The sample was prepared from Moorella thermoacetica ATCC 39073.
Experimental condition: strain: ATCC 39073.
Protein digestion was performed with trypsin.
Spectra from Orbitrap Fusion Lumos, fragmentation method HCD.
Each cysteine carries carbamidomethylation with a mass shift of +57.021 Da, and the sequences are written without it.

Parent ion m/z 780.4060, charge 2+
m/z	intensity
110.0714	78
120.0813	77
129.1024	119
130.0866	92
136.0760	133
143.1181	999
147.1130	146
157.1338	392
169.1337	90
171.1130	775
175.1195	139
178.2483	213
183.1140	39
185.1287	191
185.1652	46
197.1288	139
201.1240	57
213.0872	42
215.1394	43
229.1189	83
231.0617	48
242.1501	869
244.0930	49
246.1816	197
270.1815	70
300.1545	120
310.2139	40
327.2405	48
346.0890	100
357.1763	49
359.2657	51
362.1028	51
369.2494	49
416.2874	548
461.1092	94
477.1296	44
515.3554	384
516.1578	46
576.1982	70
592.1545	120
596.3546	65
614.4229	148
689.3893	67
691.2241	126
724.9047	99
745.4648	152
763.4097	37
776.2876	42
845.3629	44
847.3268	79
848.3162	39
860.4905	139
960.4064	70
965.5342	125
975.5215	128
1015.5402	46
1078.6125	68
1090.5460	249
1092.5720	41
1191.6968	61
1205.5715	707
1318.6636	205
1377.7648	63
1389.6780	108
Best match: GIALDDDDMVVGLVK (very high)
PTMs: none | Calculated monoisotopic mass: 1558.7913 Da | Share of listed intensity explained: 72% | Bond coverage: 13 of 14
Peak identities:
y_1 147.11
y_2 246.18
y_3 359.27
y_4 416.29
y_5 515.36
y_6 614.42
y_7 745.46
y_8 860.49
y_9 975.52
y_10 1090.55
y_11 1205.57
y_12 1318.66
b_2 171.11
b_3 242.15
y_1-18 129.10
y_1-17 130.09
a_2 143.12
internal IA-28 157.13
internal IA 185.13
internal LD-28 201.12
internal LD 229.12
internal DD 231.06
internal VGL 270.18
internal ALD 300.15
internal DDD 346.09
internal DDM 362.10
internal VVGL 369.25
internal DDDM 477.13